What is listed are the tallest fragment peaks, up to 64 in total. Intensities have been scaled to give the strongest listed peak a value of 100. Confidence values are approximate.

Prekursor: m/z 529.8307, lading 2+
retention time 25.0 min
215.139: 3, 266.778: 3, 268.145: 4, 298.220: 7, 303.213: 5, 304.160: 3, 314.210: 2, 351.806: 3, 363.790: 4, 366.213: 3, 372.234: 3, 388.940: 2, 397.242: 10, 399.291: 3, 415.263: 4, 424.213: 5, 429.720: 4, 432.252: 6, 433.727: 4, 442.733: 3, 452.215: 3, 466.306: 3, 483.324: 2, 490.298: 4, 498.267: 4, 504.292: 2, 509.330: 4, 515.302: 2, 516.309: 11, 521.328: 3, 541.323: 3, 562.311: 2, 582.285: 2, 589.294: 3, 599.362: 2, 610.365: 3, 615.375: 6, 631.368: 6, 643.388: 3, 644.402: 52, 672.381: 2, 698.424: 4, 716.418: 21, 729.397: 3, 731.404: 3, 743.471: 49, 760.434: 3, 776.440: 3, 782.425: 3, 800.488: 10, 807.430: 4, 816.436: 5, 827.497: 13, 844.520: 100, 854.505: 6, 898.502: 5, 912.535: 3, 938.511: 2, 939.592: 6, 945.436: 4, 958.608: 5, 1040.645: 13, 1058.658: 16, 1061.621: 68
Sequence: TITVLVERK
Probability: 99%
Elemental formula: C47H87N13O14; Precursor mass error: -2.5 ppm; Explained intensity: 46%; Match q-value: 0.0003; Order not fixed by the main ion series: T1-I2, L5-V6
Ion assignments: y(2) +RK at 303.213, y(3) +E at 432.252, y(5) +LV at 644.402, y(6) +V at 743.471, y(6) 2+ at 372.234, y(7) +T at 844.520, b(2) +TI at 215.139, b(4) +TV at 415.263, b(8) at 912.535, y(7)-NH3 at 827.497, y(8)-H2O at 939.592, b(4)-H2O at 397.242, parent-NH3 2+ at 521.328

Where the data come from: Proteins were subjected to digestion with trypsin. Which instrument? timsTOF Pro.